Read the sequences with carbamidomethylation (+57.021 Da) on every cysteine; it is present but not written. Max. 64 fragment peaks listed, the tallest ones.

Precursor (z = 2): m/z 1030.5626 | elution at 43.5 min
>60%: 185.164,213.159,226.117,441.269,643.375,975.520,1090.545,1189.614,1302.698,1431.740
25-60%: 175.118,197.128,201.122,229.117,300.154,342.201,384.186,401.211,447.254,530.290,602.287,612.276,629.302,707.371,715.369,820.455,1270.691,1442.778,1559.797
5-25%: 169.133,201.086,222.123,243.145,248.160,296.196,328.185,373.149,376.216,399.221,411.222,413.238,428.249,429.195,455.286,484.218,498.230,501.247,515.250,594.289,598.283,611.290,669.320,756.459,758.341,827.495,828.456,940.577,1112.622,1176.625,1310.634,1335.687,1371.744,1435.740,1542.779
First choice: VILDIATGTGDLAILM(+15.99)AQTK
ID confidence: 99%
Next best: nothing close
Modified residues: oxidation on M16 | Formula: C90H158N22O30S | Calculated monoisotopic mass: 2059.1235 Da | Error: -6.2 ppm | Matched intensity: 40% | Bond coverage: 10 of 19 | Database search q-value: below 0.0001 | Source protein: Demethylmenaquinone methyltransferase (menG, A5FJX1) | Order not shown by the fragments: V1-I2, L3-D4, I5-A6, T7-T9, G10-A13, T19-K20
Annotation:
  185.16 a2
  213.16 b2
  248.16 y2
  300.15 internal DIA
  342.20 internal ILD
  376.22 y3
  413.24 internal LDIA
  441.27 b4
  447.25 y4
  455.29 internal ILDI
  530.29 y5-CH4SO
  594.29 y5
  643.38 y6-CH4SO
  707.37 y6
  756.46 y7-CH4SO
  820.46 y7
  827.50 y8-CH4SO
  940.58 y9-CH4SO
  1112.62 y11-CH4SO
  1176.63 y11
  1270.69 y13-CH4SO
  1371.74 y14-CH4SO
  1435.74 y14
  1442.78 y15-CH4SO

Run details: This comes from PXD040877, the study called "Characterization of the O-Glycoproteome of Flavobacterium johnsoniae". This sample is of Flavobacterium johnsoniae UW101 origin. The sample: strain: UW101; material: soluble fraction; extract: SDS-PAGE gel bands, trypsin digest. Proteolysis was carried out with trypsin. Which instrument? Orbitrap Fusion Lumos.